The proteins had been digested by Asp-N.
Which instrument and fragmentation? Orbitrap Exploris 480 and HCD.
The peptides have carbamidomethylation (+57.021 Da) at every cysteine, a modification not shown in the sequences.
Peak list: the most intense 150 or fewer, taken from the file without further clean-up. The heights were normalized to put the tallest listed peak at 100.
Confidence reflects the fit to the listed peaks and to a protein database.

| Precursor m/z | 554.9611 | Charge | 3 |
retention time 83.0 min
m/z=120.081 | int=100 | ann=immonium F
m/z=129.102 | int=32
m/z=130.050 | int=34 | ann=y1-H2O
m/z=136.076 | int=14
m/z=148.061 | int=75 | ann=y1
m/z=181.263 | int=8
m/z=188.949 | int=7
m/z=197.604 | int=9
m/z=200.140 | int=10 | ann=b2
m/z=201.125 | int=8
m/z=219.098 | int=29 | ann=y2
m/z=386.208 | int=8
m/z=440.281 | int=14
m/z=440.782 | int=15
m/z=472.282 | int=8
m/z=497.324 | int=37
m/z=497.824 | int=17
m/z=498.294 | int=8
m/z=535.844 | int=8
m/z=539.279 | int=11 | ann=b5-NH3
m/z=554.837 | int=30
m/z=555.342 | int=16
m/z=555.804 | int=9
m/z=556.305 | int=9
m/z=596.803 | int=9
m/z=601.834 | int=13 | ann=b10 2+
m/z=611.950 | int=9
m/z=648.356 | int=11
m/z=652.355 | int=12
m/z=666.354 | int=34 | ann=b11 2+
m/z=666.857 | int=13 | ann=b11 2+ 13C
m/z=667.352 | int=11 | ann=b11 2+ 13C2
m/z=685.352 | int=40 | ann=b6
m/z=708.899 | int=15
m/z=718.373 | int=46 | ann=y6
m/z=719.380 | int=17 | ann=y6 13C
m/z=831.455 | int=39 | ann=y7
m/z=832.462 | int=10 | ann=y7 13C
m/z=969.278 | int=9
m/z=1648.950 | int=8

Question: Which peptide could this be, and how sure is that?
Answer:
* KAELNEFLTRELAE - firm, 99%

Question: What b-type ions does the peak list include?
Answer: b2, b6, b10 and b11.